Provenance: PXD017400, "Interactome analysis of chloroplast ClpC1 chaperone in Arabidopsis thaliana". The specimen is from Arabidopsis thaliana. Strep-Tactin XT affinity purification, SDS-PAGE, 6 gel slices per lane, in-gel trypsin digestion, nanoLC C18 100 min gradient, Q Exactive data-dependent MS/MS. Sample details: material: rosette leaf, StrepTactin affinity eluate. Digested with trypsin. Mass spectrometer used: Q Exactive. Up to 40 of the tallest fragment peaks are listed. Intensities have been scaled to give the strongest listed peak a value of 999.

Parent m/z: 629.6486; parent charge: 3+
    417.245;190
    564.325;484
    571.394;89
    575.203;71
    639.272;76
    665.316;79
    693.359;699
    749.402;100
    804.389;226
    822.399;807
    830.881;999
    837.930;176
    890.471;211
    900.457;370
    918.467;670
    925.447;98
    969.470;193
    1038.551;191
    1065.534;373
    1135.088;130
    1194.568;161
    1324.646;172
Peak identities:
ion	m/z
y3	417.25
y5	693.36
y6-H2O	804.39
y6	822.40
y13++	830.88
a8	890.47
b8-H2O	900.46
b8	918.47
y7	969.47
b9	1065.53
b10	1194.57
Rank 1: LIERDFGSFEEFLER
ID confidence: probable, 90%
Molecular formula: C86H127N21O27
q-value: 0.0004
Precursor neutral mass: 1885.924 Da
Residues whose order the peaks leave open: E3-S8, E11-F12, L13-R15